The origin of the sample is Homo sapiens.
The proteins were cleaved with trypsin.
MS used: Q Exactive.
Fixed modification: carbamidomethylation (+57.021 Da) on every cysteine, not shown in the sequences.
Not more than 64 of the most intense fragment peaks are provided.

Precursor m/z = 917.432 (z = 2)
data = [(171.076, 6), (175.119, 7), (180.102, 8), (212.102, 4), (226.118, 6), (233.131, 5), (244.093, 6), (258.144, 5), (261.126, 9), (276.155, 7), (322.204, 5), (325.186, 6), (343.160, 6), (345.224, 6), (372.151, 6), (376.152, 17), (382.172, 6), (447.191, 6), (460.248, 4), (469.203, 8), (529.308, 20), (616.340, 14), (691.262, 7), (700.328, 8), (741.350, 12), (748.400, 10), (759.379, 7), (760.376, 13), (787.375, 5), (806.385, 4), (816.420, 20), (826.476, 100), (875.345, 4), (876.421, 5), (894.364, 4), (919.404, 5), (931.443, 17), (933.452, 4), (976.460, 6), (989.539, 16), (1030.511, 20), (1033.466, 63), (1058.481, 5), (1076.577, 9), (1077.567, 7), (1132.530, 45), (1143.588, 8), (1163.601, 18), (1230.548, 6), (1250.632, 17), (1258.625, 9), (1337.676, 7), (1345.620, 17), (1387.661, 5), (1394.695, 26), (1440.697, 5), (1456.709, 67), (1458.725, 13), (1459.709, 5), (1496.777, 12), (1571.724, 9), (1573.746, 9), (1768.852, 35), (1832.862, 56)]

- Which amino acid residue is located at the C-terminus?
  K (lysine).

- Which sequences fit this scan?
  M(+15.99)LDAEDIVN(+0.98)TARPDEK
Chance of being right: 0.99

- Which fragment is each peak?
  - 233.131: a2
- 258.144: y2-H2O
- 261.126: b2
- 276.155: y2
- 376.152: b3
- 447.191: b4
- 691.262: b6
- 787.375: y14^2+
- 816.420: y7
- 931.443: y8
- 1030.511: y9
- 1143.588: y10
- 1258.625: y11
- 1387.661: y12
- 1440.697: y13-H2O
- 1458.725: y13
- 1573.746: y14

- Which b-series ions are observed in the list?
  b2, b3, b4 and b6.